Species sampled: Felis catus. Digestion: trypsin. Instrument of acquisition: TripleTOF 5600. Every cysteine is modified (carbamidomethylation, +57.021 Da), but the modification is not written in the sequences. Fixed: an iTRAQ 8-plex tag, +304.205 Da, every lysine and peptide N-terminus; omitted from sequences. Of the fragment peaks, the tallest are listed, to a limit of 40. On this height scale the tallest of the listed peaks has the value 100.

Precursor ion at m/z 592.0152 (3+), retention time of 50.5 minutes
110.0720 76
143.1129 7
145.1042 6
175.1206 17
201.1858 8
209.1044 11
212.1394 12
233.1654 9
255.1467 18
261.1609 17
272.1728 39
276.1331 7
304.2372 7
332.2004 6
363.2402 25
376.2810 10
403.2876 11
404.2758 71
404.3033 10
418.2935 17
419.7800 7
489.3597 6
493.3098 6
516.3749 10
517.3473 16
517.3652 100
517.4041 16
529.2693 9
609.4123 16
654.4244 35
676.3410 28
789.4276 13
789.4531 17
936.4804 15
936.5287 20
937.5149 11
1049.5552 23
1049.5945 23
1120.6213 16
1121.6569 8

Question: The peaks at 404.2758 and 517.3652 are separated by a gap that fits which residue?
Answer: Gap of 113.0894 observed, consistent with residue mass 113.0841 for leucine or isoleucine (L/I).

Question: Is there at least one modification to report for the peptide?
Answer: No, none.

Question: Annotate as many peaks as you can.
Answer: y_1 (175.1206), y_2 (272.1728), y_4 (529.2693), y_5 (676.3410), y_6 (789.4276), y_7 (936.4804), y_8 (1049.5945), y_9 (1120.6213), b_1 (404.2758), b_2 (517.3652), b_3 (654.4244), b_4²⁺ (363.2402), b_5²⁺ (419.7800), b_6²⁺ (493.3098), y_2-NH3 (255.1467), a_1 (376.2810), int HA (209.1044), int LF-CO (233.1654), int LF (261.1609), int FQ (276.1331), int ALF (332.2004), H immonium (110.0720)

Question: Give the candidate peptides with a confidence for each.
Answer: {"VLHALFLFQEPR": "99%"}

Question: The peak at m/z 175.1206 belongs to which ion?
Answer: m/z 175.1206 is due to y_1, that is, the last residue (R), charge 1+.